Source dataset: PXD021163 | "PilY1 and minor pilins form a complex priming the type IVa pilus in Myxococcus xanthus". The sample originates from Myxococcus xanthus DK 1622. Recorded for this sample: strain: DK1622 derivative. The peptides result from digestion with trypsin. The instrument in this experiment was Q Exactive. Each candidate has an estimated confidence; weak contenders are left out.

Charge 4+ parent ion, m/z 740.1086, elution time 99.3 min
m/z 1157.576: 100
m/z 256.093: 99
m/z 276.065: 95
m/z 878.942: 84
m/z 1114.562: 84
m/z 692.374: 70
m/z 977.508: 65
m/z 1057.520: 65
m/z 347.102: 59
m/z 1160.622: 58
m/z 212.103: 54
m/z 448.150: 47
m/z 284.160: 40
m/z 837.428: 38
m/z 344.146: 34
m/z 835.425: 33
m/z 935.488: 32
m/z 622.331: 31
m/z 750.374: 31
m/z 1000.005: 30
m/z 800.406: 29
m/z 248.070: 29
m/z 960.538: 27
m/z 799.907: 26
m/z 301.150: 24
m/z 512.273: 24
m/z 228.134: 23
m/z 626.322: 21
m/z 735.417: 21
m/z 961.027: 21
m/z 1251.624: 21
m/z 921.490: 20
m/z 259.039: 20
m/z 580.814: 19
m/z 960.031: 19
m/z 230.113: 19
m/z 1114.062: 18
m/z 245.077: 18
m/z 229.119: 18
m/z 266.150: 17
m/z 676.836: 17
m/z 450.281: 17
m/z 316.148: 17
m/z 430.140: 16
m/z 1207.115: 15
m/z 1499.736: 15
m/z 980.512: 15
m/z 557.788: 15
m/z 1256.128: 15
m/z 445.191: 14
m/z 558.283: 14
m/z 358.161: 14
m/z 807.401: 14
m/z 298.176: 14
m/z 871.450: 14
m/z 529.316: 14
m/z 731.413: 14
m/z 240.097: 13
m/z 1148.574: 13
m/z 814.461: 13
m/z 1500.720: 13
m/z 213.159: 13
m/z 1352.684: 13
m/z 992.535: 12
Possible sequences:
  DC(+57.02)ATPVSIDELSAVFTHHGLDYGPSLR, probability 0.99
Mods: carbamidomethylation on C2
Theoretical neutral mass: 2956.4025 Da
Share of listed intensity explained: 66%
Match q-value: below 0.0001
Protein match: Polyketide synthase type I (MXAN_4298, Q1D4F0)
Residues: 1071-1097
Taxon: Myxococcus xanthus
Measured neutral mass: 2956.405 Da
Stretches of unproven order: D1-C2, G19-L20, Y22-R27
Assigned peaks: 228.134 = y4-NH3²⁺, 229.119 = int ID, 245.077 = int DE, 248.070 = a2, 266.150 = int PVS-H2O, 276.065 = b2, 284.160 = int PVS, 298.176 = int TPV, 316.148 = int SID, 347.102 = b3, 358.161 = int IDE, 430.140 = b4-H2O, 445.191 = int SIDE, 448.150 = b4, 512.273 = int PVSID, 557.788 = y10²⁺, 626.322 = y11²⁺, 676.836 = y12²⁺, 692.374 = y6, 750.374 = y13²⁺, 799.907 = y14²⁺, 800.406 = y14²⁺ M+1, 807.401 = y7, 835.425 = y15²⁺, 837.428 = y23³⁺, 878.942 = y16²⁺, 935.488 = y17²⁺, 977.508 = y9, 1000.005 = y18²⁺, 1057.520 = y19²⁺, 1114.062 = y20²⁺, 1114.562 = y10, 1148.574 = y21-H2O²⁺, 1157.576 = y21²⁺, 1207.115 = y22²⁺, 1251.624 = y11, 1499.736 = y13